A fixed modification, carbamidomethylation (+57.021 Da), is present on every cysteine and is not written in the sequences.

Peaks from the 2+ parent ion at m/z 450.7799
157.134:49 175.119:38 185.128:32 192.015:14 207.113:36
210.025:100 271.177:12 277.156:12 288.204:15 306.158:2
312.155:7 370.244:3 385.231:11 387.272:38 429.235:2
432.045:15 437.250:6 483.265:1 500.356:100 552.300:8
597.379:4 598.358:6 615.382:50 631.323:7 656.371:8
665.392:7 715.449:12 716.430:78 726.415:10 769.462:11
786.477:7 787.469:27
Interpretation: LATN[Deamidated]LVIR [50%]; or LATN[Deamidated]LVLR [50%]
I/L variants: identical fragment masses.
Precursor neutral mass: 899.545 Da
Ions assigned (top candidate):
- 157.134: a(2)
- 175.119: y(1)
- 185.128: b(2)
- 271.177: y(2)-NH3
- 288.204: y(2)
- 370.244: y(3)-NH3
- 385.231: y(7)-H2O++
- 387.272: y(3)
- 429.235: internal TN[Deamidated]LV
- 500.356: y(4)
- 598.358: y(5)-NH3
- 615.382: y(5)
- 716.430: y(6)
- 769.462: y(7)-H2O
- 787.469: y(7)

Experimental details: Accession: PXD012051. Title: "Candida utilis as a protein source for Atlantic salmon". The sample was sourced from Salmo salar. Sample details: material: blood plasma. The proteins had been digested by trypsin. Instrument of acquisition: Q Exactive.